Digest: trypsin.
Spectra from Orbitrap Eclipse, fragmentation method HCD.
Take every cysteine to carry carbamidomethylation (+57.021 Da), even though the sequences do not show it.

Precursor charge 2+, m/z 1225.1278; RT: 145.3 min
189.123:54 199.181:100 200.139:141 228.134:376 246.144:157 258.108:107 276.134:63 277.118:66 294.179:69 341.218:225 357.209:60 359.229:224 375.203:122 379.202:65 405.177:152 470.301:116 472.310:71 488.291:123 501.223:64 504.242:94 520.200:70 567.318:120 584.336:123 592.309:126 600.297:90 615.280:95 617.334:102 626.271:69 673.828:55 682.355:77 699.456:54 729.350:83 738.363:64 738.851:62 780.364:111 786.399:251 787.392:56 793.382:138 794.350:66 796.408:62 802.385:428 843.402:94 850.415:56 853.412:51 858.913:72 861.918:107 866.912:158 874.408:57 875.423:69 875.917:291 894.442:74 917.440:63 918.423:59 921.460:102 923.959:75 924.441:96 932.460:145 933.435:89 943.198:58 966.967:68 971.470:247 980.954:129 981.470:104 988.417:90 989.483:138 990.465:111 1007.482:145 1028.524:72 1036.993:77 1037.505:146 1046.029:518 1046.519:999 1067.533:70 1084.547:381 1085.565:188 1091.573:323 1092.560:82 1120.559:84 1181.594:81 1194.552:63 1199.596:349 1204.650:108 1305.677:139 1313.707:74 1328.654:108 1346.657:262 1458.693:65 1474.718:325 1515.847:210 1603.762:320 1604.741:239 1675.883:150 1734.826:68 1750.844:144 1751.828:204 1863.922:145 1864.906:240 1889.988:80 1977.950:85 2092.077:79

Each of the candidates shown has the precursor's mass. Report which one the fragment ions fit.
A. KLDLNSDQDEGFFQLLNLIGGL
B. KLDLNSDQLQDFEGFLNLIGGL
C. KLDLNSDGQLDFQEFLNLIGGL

Answer: C
Matches among the b and y ions: 15 for A, 17 for B and 24 for C.

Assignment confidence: high
Peak identities: y2+ at 189.123, y3+ at 246.144, y4+ at 359.229, y5+ at 472.310, b3+ at 357.209, b4+ at 470.301, b5+ at 584.336, b7+ at 786.399, b9+ at 971.470, b10+ at 1084.547, b11+ at 1199.596, b11++ at 600.297, b12+ at 1346.657, b12++ at 673.828, b13+ at 1474.718, b14+ at 1603.762, b14++ at 802.385, b15+ at 1750.844, b15++ at 875.917, b16+ at 1863.922, b16++ at 932.460, b17+ at 1977.950, b17++ at 989.483, b18++ at 1046.029, y3-H2O+ at 228.134, y4-H2O+ at 341.218, b5-NH3+ at 567.318, b10-NH3+ at 1067.533, b11-H2O+ at 1181.594, b12-H2O+ at 1328.654, b13-NH3++ at 729.350, b14-H2O++ at 793.382, b15-H2O++ at 866.912, b16-NH3++ at 923.959, b17-NH3++ at 980.954, b18-NH3++ at 1037.505, internal QE at 258.108, internal FQ at 276.134, internal EF at 277.118, internal FLN at 375.203, internal FQE at 405.177, internal QLDF at 504.242, internal DFQE at 520.200